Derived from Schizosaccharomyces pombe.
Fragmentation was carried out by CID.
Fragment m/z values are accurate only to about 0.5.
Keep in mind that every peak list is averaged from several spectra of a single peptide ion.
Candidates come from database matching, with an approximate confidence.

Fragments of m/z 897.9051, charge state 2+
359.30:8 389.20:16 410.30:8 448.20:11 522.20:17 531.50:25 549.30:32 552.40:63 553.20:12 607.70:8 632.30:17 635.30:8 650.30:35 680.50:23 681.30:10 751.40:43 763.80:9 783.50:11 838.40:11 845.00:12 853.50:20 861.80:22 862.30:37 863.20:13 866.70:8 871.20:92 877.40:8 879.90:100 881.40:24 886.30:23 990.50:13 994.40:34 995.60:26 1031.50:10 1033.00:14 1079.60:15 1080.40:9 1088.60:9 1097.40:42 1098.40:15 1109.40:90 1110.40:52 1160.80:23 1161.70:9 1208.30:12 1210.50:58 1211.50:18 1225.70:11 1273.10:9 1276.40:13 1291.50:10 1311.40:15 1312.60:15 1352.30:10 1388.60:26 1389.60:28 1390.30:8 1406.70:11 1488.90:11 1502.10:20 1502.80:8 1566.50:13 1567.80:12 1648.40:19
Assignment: E[Glu->pyro-Glu]VDGTTTDDQAQYLEK
Assignment confidence: very high
Calculated monoisotopic mass: 1793.7956 Da | Backbone bonds with an ion: 8 of 15 | Species: Schizosaccharomyces pombe | Residues whose order the peaks leave open: E1-T5, D9-Q10, L14-K16
Peak identities:
y3	389.20
y4	552.40
y5	680.50
y6	751.40
y8	994.40
y8 13C	995.60
b11-H2O	1097.40
y9	1109.40
y9 13C	1110.40
y10	1210.50
y10 13C	1211.50
y11	1311.40
y11 13C	1312.60
b13-H2O	1388.60
b13-NH3	1389.60
b13	1406.70
b14-NH3	1502.80